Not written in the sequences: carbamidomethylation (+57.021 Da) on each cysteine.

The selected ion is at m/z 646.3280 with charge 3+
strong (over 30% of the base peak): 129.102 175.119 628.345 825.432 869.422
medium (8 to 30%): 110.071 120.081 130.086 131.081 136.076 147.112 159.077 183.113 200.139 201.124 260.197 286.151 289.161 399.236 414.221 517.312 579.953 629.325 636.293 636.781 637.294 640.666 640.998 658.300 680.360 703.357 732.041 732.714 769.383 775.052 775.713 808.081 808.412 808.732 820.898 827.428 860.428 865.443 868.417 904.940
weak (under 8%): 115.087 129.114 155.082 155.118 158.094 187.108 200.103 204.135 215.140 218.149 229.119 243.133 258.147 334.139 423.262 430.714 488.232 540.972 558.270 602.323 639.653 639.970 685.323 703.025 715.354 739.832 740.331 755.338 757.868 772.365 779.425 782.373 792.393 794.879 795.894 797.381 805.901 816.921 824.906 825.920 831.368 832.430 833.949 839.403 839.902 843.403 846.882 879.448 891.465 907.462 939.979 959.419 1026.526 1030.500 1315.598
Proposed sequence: KAPGFEREDQVGAEYLK, probability 99%
PTMs: none | Chemical formula: C86H133N23O28 | Calculated monoisotopic mass: 1935.9690 Da | Explained intensity: 40% | Bonds covered: 10 of 16 | Observed mass: 1935.962 Da
Annotation: 147.112 -> y1 | 260.197 -> y2 | 423.262 -> y3 | 680.360 -> y6 | 779.425 -> y7 | 792.393 -> y13++ | 820.898 -> y14++ | 869.422 -> y15++ | 579.953 -> y15+++ | 904.940 -> y16++ | 200.139 -> b2 | 1030.500 -> b9 | 629.325 -> b11++ | 757.868 -> b14++ | 839.403 -> b15++ | 129.102 -> y1-H2O | 130.086 -> y1-NH3 | 860.428 -> y15-H2O++ | 183.113 -> b2-NH3 | 640.666 -> precursor-NH3+++ | 334.139 -> int(GFE) | 120.081 -> imm. F | 129.114 -> imm. R | 136.076 -> imm. Y | 640.998 -> precursor-NH3+++ isotope | 839.902 -> b15++ isotope

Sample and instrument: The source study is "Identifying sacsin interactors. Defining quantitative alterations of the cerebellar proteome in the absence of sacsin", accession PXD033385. Organisms in this study: Homo sapiens and Mus musculus. Recorded for this sample: strain: C57BL/6; material: cerebellum; genotype: Sacs knockout; extract: whole tissue lysate (8 M urea); method: Orbitrap Exploris 480. Proteins were proteolysed with trypsin. Fragmentation method: HCD.